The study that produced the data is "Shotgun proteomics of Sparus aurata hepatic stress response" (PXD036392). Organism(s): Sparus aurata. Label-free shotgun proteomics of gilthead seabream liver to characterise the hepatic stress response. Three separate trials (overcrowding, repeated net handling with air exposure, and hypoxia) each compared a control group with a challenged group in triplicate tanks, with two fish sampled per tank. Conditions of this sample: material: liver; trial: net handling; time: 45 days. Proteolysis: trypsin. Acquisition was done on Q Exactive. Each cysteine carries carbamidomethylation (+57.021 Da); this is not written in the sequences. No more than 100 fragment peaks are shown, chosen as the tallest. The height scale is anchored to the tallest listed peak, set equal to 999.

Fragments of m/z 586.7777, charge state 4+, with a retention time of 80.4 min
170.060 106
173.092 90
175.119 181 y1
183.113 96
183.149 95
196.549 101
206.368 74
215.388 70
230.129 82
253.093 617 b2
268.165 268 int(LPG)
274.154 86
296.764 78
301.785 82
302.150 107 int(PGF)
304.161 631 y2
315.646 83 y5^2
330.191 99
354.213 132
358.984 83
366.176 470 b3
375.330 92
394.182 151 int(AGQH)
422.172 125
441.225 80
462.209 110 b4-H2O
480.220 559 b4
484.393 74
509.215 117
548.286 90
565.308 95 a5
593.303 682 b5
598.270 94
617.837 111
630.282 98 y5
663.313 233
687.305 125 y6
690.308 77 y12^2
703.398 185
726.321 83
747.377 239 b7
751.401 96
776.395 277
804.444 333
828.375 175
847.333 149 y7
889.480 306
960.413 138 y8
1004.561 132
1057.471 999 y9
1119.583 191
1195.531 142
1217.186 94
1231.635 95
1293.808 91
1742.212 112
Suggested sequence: DHINLPGFAGQHPLCGPNDER
Confidence: near certain
Modifications: only the fixed ones
Theoretical neutral mass: 2343.0815 Da
Precursor error: +0.1 ppm
Share of listed intensity explained: 56%
Cleavages seen: 13 of 20
From protein: Purine nucleoside phosphorylase (pnp4b, A0A671UJG9)
Location: 135-155
Organism: Sparus aurata
Order not fixed by the main ion series: D1-H2, P6-G7, F8-A9, G10-H12, P17-D19